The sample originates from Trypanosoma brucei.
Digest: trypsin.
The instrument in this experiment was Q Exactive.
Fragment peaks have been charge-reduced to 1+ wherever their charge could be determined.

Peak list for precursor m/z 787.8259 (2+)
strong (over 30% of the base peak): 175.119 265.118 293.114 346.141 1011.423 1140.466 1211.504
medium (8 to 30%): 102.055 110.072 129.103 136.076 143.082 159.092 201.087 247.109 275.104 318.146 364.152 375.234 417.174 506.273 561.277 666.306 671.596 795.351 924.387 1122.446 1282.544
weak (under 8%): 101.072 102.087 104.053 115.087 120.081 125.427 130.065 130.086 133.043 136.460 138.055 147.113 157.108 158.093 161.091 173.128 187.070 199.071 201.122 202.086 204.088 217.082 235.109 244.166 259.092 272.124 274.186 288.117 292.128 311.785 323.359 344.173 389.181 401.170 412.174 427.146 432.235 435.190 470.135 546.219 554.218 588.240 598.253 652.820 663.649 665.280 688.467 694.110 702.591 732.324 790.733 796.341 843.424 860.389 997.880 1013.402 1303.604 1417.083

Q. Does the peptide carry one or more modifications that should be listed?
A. Yes, it has carbamidomethylation on C9.

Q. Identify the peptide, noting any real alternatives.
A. EYAAESEEC[Carbamidomethyl]MTVR 99%

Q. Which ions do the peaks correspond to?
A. 102.055 a1, 104.053 immonium M, 115.087 AA-CO internal, 133.043 immonium C(cam), 136.076 immonium Y, 143.082 AA internal, 157.108 y1-H2O, 158.093 y1-NH3, 173.128 TV-CO internal, 175.119 y1, 199.071 ES-H2O internal, 201.087 AE internal, 201.122 TV internal, 217.082 ES internal, 235.109 YA internal, 259.092 EE internal, 265.118 a2, 272.124 AAE internal, 274.186 y2, 275.104 b2-H2O, 288.117 AES internal, 293.114 b2, 346.141 b3-H2O, 364.152 b3, 375.234 y3, 417.174 b4-H2O, 435.190 b4, 506.273 y4, 546.219 b5-H2O, 666.306 y5, 795.351 y6, 924.387 y7, 1011.423 y8, 1122.446 y9-H2O, 1140.466 y9, 1211.504 y10, 1282.544 y11

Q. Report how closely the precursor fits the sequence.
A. Against the calculated m/z of 787.8267, the error is -1.0 ppm.

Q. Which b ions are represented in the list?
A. b2, b3 and b4.

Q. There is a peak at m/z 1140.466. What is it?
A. m/z 1140.466 is y9: the last 9 residues (ESEECMTVR), charge 1+.